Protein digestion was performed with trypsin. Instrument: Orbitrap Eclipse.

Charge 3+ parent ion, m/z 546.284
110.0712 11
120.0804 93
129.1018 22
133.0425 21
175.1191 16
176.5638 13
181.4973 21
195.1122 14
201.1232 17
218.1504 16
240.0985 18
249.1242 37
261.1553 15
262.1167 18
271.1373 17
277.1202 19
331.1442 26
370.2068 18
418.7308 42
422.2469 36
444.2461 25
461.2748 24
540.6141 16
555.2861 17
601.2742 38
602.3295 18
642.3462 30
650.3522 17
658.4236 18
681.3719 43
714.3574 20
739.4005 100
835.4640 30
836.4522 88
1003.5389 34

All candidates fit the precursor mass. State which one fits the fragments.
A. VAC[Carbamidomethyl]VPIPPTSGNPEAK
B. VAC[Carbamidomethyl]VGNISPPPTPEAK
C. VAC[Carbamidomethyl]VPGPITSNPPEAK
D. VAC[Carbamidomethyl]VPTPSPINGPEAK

B

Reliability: 99%
Fragment matches: 218.1504 -> y(2) | 444.2461 -> y(4) | 642.3462 -> y(6) | 739.4005 -> y(7) | 370.2068 -> y(7)²⁺ | 836.4522 -> y(8) | 418.7308 -> y(8)²⁺ | 331.1442 -> b(3) | 601.2742 -> b(6) | 714.3574 -> b(7) | 129.1018 -> y(1)-H2O | 201.1232 -> y(2)-NH3 | 540.6141 -> prec-NH3³⁺ | 195.1122 -> internal PP | 133.0425 -> immonium C(cam)